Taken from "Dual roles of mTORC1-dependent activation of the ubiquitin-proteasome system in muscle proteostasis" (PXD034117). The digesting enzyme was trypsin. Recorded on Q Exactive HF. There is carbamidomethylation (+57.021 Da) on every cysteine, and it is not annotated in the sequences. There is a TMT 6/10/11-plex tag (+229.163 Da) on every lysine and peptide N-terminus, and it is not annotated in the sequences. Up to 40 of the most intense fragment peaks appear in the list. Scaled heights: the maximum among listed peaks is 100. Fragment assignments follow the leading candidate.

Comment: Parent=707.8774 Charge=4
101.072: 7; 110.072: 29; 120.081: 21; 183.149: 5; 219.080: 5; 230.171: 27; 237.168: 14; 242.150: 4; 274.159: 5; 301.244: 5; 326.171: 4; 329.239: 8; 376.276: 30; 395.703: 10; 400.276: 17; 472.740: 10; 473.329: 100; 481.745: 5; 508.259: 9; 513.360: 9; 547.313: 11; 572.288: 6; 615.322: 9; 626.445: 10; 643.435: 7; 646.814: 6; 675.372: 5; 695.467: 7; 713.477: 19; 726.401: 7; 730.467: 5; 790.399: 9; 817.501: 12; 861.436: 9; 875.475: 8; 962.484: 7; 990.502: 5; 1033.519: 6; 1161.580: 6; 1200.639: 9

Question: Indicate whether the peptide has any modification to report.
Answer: Yes, the following: oxidation on M3 and oxidation on M12.

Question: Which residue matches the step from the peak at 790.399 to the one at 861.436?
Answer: The peaks are 71.037 apart, matching alanine (A) with residue mass 71.037.

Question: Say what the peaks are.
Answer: 101.072 immonium Q; 120.081 immonium F; 219.080 int AM(ox); 230.171 cleaved tag; 237.168 y2++; 242.150 int LQ; 301.244 a1; 329.239 b1; 376.276 y1; 400.276 b2; 473.329 y2; 547.313 b3; 643.435 y4; 675.372 b4; 726.401 b5-CH4SO; 730.467 y5; 790.399 b5; 817.501 y6; 861.436 b6; 962.484 b7; 1033.519 b8; 1161.580 b9

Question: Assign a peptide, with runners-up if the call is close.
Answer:
#1 VAM(ox)QDATAQMAM(ox)LQFISSGLPK (0.85)
#2 VAM(ox)QDATAQM(ox)AMLQFISSGLPK (0.10)
Too few site-determining ions to place the modification firmly.
Further peaks fit a co-eluting peptide: VALLSHAPLDFLPNTQR (3+), giving 513.360 b3; 615.322 y5; 626.445 b4; 713.477 b5; 875.475 y7; 990.502 y8; 1200.639 y10